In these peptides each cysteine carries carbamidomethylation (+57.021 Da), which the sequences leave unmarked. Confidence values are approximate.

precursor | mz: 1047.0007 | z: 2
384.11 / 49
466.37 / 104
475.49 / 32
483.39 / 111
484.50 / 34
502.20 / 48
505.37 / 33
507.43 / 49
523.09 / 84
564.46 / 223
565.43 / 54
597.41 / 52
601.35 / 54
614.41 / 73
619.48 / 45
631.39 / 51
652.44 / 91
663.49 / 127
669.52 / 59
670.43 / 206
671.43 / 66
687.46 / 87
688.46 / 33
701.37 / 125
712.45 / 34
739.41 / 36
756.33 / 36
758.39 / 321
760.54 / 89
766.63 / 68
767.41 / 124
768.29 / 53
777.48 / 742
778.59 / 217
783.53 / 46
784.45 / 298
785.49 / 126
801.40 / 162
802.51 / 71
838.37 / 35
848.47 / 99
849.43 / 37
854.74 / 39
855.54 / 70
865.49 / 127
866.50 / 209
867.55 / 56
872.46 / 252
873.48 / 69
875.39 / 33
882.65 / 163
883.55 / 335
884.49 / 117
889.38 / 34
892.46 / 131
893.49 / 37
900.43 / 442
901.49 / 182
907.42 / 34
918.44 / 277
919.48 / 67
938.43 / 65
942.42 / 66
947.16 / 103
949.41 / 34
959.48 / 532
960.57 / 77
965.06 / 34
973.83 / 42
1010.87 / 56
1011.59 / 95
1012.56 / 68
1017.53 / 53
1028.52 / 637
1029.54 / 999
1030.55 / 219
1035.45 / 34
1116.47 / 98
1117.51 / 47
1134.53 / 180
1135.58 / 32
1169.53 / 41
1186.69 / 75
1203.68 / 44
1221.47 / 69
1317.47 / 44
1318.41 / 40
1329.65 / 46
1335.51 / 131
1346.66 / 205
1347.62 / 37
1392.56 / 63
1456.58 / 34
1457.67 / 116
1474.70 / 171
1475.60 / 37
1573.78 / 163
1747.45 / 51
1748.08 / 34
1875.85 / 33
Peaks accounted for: 701.37 [y(6)] | 758.39 [y(7) +G] | 872.46 [y(8) +N] | 959.48 [y(9) +S] | 1186.69 [y(11) +QV] | 1346.66 [y(12) +C] | 1474.70 [y(13) +Q] | 1573.78 [y(14) +V] | 918.44 [y(16)++ +YV] | 947.16 [y(17)++ +G] | 619.48 [b(6)] | 907.42 [b(8) +QC] | 1035.45 [b(9) +Q] | 1134.53 [b(10) +V] | 1392.56 [b(13) +SNG] | 942.42 [y(9)-NH3] | 1169.53 [y(11)-NH3] | 1329.65 [y(12)-NH3] | 1457.67 [y(13)-NH3] | 502.20 [b(5)-H2O] | 601.35 [b(6)-H2O] | 889.38 [b(8)-H2O] | 1017.53 [b(9)-H2O] | 1203.68 [b(11)-H2O] | 873.48 [y(8) 13C] | 960.57 [y(9) 13C] | 1135.58 [b(10) 13C] | 1347.62 [y(12) 13C] | 1475.60 [y(13) 13C]
First choice: SIGYVVQCQVSNGPEEQAK
Match confidence: 0.99
Calculated monoisotopic mass: 2091.9895 Da
Share of listed intensity explained: 28%
Cleavages seen: 11 of 18
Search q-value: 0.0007
From protein: Importin beta-like protein KAP122 (KAP122, P32767)
Precursor neutral mass: 2091.987 Da
Stretches of unproven order: S1-I2, Y4-V5, P14-K19

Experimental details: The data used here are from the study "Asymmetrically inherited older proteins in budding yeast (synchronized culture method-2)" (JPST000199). The biological material was derived from Saccharomyces cerevisiae. Digest: trypsin. The experiment used LTQ Orbitrap as its mass spectrometer. MS2 resolution: low (0.5 m/z tolerance).